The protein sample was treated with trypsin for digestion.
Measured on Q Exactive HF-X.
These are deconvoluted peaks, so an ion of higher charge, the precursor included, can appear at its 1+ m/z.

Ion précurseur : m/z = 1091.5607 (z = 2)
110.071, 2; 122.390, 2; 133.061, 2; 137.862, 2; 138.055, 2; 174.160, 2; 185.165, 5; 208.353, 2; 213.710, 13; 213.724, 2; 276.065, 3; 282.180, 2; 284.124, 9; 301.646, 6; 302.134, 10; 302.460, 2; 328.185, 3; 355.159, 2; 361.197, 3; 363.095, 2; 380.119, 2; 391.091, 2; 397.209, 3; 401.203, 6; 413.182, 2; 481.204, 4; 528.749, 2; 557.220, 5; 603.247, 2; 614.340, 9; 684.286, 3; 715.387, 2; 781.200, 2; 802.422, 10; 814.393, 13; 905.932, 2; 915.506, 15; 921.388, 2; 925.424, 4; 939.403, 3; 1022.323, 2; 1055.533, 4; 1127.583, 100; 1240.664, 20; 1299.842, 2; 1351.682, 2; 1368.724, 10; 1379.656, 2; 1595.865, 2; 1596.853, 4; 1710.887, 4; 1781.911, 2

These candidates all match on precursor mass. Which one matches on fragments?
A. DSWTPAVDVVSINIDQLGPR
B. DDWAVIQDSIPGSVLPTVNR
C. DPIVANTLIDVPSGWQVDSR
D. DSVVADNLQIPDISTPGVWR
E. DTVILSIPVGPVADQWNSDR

Result: D, DSVVADNLQIPDISTPGVWR. Series b and y, matched ions: 1 for A, 1 for B, 0 for C, 15 for D and 0 for E.

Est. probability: 99%
Interpreted peaks: 1127.583 -> y10, 1240.664 -> y11, 915.506 -> y8, 814.393 -> b8, 302.134 -> b3, 802.422 -> y7, 1368.724 -> y12, 284.124 -> b3-18, 614.340 -> y5, 401.203 -> b4, 1710.887 -> y15, 925.424 -> b9-17, 1055.533 -> b10, 684.286 -> b7-17, 361.197 -> y2, 1781.911 -> y16, 1595.865 -> y14, 715.387 -> y6, 1351.682 -> y12-17